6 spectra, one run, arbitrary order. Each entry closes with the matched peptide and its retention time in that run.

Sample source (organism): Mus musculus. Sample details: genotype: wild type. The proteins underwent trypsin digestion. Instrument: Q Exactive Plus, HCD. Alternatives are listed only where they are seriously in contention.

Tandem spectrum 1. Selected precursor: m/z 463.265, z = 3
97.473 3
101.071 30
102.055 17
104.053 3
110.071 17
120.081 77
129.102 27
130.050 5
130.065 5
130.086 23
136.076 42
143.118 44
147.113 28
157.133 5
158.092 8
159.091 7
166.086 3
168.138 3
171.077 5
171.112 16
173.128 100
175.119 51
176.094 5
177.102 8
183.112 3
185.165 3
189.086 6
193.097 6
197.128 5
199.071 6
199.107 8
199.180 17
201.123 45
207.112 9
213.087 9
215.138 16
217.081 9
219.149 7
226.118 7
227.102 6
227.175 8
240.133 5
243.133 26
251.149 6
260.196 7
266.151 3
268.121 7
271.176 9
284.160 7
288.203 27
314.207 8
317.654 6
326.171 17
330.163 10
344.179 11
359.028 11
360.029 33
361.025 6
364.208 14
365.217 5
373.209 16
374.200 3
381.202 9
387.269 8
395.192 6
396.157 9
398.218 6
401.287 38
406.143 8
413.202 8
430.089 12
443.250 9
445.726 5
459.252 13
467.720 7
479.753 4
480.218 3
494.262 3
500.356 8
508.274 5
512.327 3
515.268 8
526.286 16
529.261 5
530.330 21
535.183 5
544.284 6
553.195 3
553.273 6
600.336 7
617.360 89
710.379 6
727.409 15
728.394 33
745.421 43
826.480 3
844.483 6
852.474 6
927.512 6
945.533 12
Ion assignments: 175.119 y1, 288.203 y2, 401.287 y3, 530.330 y4, 617.360 y5, 745.421 y6, 373.209 y6++, 844.483 y7, 945.533 y8, 201.123 b2, 314.207 b3, 443.250 b4, 158.092 y1-NH3, 271.176 y2-NH3, 600.336 y5-NH3, 727.409 y6-H2O, 728.394 y6-NH3, 364.208 y6-H2O++, 826.480 y7-H2O, 183.112 b2-H2O, 526.286 b5-H2O, 173.128 a2, 189.086 internal-SE-CO, 199.071 internal-SE-H2O, 199.180 internal-LI-CO, 215.138 internal-IE-CO, 217.081 internal-SE, 227.175 internal-LI, 243.133 internal-IE, 326.171 internal-IET-H2O, 330.163 internal-ETV, 344.179 internal-IET, 101.071 imm(Q), 102.055 imm(E)
Best candidate: SLIETVQSEIIR (prob. 99%)
Elution time: 127.9 minutes

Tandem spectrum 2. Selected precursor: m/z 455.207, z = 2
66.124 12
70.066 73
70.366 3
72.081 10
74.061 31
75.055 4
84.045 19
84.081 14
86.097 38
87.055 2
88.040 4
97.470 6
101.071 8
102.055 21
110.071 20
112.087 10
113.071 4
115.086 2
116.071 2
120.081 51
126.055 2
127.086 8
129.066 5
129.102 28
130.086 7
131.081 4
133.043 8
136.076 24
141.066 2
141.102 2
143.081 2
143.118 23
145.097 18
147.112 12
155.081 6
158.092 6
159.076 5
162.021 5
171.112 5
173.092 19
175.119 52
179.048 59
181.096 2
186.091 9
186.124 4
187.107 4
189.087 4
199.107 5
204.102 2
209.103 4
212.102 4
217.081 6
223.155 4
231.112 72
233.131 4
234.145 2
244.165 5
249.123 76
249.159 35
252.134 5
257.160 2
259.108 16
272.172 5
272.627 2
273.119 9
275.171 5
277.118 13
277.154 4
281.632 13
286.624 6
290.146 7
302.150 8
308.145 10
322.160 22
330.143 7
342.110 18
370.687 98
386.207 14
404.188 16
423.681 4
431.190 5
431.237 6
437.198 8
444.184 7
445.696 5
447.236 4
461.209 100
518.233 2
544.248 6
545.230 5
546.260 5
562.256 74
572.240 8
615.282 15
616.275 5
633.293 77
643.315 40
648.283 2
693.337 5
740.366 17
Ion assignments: 175.119 y1, 290.146 y2, 404.188 y3, 461.209 y4, 562.256 y5, 281.632 y5++, 633.293 y6, 277.118 b2, 158.092 y1-NH3, 273.119 y2-NH3, 444.184 y4-NH3, 544.248 y5-H2O, 545.230 y5-NH3, 272.627 y5-H2O++, 615.282 y6-H2O, 308.145 y6-H2O++, 259.108 b2-H2O, 330.143 b3-H2O, 431.190 b4-H2O, 102.055 a1, 249.123 a2, 131.081 internal-TG-CO, 141.066 internal-TG-H2O, 145.097 internal-AT-CO, 155.081 internal-AT-H2O, 159.076 internal-TG, 173.092 internal-AT, 74.061 imm(T), 84.045 imm(E-H2O), 87.055 imm(N), 88.040 imm(D), 112.087 imm(R-NH3), 120.081 imm(F)
Best candidate: EFATGNDR (prob. 99%)
Elution time: 26.6 minutes

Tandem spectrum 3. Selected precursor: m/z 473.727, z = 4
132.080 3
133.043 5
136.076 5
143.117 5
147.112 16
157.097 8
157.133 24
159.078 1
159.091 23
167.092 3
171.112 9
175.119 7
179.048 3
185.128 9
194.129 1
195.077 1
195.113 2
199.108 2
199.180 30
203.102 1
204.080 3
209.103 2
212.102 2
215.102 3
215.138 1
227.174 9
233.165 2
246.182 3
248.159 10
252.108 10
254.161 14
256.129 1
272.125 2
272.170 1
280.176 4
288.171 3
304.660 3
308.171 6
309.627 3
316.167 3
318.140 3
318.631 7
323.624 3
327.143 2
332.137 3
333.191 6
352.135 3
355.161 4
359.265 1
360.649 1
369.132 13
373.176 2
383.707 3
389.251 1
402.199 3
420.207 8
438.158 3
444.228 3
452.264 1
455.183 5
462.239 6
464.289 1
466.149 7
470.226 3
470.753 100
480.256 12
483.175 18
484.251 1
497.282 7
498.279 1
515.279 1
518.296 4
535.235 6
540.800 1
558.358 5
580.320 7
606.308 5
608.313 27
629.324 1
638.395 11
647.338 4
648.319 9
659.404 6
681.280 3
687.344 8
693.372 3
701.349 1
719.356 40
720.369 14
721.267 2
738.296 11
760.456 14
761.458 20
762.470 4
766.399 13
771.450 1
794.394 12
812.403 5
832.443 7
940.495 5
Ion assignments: 147.112 y1, 333.191 y2, 687.344 y5, 940.495 y7, 470.753 y7++, 606.308 y10++, 369.132 b3, 483.175 b4, 681.280 b6, 738.296 b7, 316.167 y2-NH3, 462.239 y7-NH3++, 648.319 y11-NH3++, 466.149 b4-NH3, 332.137 b6-H2O++, 721.267 b7-NH3, 360.649 b7-H2O++, 133.043 a1, 204.080 a2, 455.183 a4, 256.129 internal-PTG, 272.125 internal-GVD, 355.161 internal-PEQ, 470.226 internal-PTGVD, 480.256 internal-PRPE, 608.313 internal-PRPEQ, 794.394 internal-PRPEQW, 159.091 imm(W)
Best candidate: C[+57.0215]AHNPTGVDPRPEQWK (prob. 99%)
Elution time: 56.9 minutes

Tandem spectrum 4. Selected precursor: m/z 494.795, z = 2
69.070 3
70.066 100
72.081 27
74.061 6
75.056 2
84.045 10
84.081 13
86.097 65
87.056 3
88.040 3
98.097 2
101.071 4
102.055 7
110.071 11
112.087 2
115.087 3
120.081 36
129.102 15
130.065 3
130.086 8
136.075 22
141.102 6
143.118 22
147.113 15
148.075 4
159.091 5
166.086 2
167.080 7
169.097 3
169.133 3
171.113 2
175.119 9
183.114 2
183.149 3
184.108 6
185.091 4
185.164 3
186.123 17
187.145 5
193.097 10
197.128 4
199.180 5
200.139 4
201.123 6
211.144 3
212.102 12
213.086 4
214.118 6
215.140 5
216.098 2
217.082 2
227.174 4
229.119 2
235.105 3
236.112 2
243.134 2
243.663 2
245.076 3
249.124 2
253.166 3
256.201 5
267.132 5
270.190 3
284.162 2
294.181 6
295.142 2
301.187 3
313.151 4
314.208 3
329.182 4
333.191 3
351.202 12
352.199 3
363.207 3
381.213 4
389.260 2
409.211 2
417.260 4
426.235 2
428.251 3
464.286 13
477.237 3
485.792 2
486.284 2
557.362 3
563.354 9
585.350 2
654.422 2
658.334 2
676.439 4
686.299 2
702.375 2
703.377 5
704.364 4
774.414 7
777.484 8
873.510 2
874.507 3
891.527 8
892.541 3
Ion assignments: 147.113 y1, 294.181 y2, 351.202 y3, 464.286 y4, 563.354 y5, 676.439 y6, 777.484 y7, 891.527 y8, 212.102 b2, 313.151 b3, 426.235 b4, 129.102 y1-H2O, 130.086 y1-NH3, 333.191 y3-H2O, 873.510 y8-H2O, 874.507 y8-NH3, 295.142 b3-H2O, 409.211 b4-NH3, 184.108 a2, 485.792 precursor-H2O++, 486.284 precursor-NH3++, 143.118 internal-LG-CO, 171.113 internal-LG, 187.145 internal-TL-CO, 197.128 internal-TL-H2O, 215.140 internal-TL, 216.098 internal-NT, 314.208 internal-TLV, 329.182 internal-NTL, 428.251 internal-NTLV, 70.066 imm(P), 72.081 imm(V), 74.061 imm(T), 84.081 imm(K-NH3), 86.097 imm(L/I), 87.056 imm(N), 120.081 imm(F)
Best candidate: PNTLVLGFK (prob. 99%)
Elution time: 95.2 minutes

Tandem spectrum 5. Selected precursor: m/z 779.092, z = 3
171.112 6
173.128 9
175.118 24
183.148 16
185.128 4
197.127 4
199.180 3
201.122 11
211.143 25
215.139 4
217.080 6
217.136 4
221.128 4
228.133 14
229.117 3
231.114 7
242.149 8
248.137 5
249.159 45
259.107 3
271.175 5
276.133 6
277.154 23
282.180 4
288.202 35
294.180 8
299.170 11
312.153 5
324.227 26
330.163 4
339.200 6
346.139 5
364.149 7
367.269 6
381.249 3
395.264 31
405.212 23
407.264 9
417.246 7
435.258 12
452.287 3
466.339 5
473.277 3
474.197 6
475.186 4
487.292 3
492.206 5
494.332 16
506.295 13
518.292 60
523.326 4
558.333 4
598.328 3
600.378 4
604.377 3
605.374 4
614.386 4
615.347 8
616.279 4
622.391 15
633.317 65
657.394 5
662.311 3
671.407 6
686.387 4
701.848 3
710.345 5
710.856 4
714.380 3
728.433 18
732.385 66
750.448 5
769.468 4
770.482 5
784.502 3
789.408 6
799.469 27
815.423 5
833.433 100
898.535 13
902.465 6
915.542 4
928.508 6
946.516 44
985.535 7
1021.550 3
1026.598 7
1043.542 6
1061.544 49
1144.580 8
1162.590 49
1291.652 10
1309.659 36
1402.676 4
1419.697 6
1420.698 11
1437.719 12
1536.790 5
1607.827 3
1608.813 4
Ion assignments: 175.118 y1, 288.202 y2, 417.246 y3, 518.292 y4, 633.317 y5, 732.385 y6, 833.433 y7, 946.516 y8, 1061.544 y9, 1162.590 y10, 1309.659 y11, 1437.719 y12, 1536.790 y13, 1607.827 y14, 277.154 b2, 405.212 b3, 615.347 b5, 728.433 b6, 799.469 b7, 898.535 b8, 1026.598 b9, 271.175 y2-NH3, 714.380 y6-H2O, 815.423 y7-H2O, 928.508 y8-H2O, 1043.542 y9-H2O, 1144.580 y10-H2O, 1291.652 y11-H2O, 1419.697 y12-H2O, 1420.698 y12-NH3, 1021.550 y18-NH3++, 249.159 a2, 171.112 internal-AV, 173.128 internal-TV-CO, 183.148 internal-PL-CO, 185.128 internal-LA, 197.127 internal-LT-H2O, 201.122 internal-TV, 211.143 internal-PL, 215.139 internal-LT, 217.080 internal-TN[+0.9840], 228.133 internal-VQ, 229.117 internal-N[+0.9840]L, 242.149 internal-LQ, 248.137 internal-QF-CO, 276.133 internal-QF, 299.170 internal-AVQ, 312.153 internal-TN[+0.9840]L-H2O, 324.227 internal-PLL, 330.163 internal-TN[+0.9840]L, 339.200 internal-LQP, 346.139 internal-FTN[+0.9840]-H2O, 364.149 internal-FTN[+0.9840], 395.264 internal-PLLA, 452.287 internal-LQPL, 492.206 internal-QFTN[+0.9840], 494.332 internal-PLLAV, 622.391 internal-PLLAVQ
Best candidate: YLQPLLAVQFTN[+0.9840]LTVDTEIR (prob. 99%)
Elution time: 161.5 minutes

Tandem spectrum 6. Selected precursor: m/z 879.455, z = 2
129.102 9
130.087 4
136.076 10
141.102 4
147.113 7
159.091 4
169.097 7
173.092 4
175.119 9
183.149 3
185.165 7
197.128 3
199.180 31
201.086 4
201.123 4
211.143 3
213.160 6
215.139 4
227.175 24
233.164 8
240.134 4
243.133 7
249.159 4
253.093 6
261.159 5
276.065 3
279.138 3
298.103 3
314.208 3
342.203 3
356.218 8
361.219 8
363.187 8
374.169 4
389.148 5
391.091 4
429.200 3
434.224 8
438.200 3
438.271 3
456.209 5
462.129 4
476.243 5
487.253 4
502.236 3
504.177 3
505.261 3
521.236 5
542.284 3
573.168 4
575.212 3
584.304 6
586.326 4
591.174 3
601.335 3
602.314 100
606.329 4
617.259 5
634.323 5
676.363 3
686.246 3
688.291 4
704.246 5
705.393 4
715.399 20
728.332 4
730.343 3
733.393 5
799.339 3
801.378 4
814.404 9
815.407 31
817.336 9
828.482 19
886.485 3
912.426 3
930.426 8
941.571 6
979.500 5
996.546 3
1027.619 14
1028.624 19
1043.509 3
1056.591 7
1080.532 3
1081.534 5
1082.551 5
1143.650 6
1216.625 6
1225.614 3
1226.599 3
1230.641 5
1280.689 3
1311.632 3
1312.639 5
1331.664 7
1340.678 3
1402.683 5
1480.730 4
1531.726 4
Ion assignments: 147.113 y1, 363.187 y3, 434.224 y4, 505.261 y5, 602.314 y6, 715.399 y7, 828.482 y8, 941.571 y9, 1056.591 y10, 1216.625 y11, 1331.664 y12, 1402.683 y13, 1531.726 y14, 227.175 b2, 356.218 b3, 542.284 b5, 817.336 b7, 930.426 b8, 1043.509 b9, 129.102 y1-H2O, 130.087 y1-NH3, 487.253 y5-H2O, 584.304 y6-H2O, 814.404 y15-NH3++, 199.180 a2, 141.102 internal-PA-CO, 169.097 internal-PA, 173.092 internal-EA-CO, 183.149 internal-IP-CO, 201.086 internal-EA, 211.143 internal-IP, 215.139 internal-LE-CO, 240.134 internal-PAA, 243.133 internal-LE, 276.065 internal-DC[+57.0215], 342.203 internal-DIL, 389.148 internal-C[+57.0215]DI, 391.091 internal-DC[+57.0215]D, 429.200 internal-LEAD, 456.209 internal-PAASE, 462.129 internal-ADC[+57.0215]D, 504.177 internal-DC[+57.0215]DI
Best candidate: ILEADC[+57.0215]DILIPAASEK (prob. 99%)
Elution time: 112.5 minutes